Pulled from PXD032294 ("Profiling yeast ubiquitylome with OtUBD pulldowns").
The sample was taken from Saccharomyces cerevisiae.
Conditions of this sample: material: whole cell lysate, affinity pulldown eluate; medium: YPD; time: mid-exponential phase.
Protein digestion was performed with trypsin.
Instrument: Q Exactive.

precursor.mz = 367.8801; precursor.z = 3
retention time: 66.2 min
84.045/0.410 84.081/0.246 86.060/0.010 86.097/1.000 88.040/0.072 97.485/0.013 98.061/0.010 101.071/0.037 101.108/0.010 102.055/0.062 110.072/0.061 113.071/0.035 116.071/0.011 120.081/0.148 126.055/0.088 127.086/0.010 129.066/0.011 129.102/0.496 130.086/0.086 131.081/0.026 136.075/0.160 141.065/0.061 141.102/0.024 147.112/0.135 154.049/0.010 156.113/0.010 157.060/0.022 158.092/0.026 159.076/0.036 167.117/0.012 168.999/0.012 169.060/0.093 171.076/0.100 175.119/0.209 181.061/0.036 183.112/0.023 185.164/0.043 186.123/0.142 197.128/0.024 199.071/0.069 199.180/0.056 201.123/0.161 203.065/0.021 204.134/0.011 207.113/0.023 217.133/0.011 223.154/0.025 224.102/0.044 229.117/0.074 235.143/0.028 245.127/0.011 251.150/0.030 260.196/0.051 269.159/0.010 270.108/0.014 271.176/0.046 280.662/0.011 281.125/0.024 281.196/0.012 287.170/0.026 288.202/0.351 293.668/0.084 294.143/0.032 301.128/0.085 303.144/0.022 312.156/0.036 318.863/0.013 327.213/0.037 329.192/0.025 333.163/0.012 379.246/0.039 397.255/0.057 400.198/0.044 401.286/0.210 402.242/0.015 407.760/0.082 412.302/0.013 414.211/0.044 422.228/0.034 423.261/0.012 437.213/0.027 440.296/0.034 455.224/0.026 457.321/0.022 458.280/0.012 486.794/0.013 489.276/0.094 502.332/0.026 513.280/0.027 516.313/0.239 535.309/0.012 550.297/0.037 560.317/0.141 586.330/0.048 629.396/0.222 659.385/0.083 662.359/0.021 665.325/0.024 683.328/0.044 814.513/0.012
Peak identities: y1 +R (175.119) | y2 +I (288.202) | y3 +I (401.286) | y4 +D (516.313) | y5 +L (629.396) | y6^2 +K (379.246) | y7 +G (814.513) | y7^2 (407.760) | y8^2 +T (458.280) | y9^2 +G (486.794) | y1-17 (158.092) | y2-17 (271.176) | b2-18 (169.060) | b3-18 (270.108) | b5-18 (455.224) | b7-18 (683.328) | a1 (102.055) | a2 (159.076) | internal TGK-18 (269.159) | internal TGK (287.170) | immonium E-18 (84.045) | immonium K-17 (84.081) | immonium L/I (86.097) | immonium D (88.040) | immonium K (101.108)
Possible peptides:
* EGTGKLDIIR (prob. 99%)
Mods: none | Elemental formula: C47H84N14O16 | Cleavages seen: 9 of 9 | From protein: Endoplasmic reticulum transmembrane helix translocase (SPF1, P39986) | Protein positions: 569-578 | Measured neutral mass: 1100.618 Da | Order taken from the database: none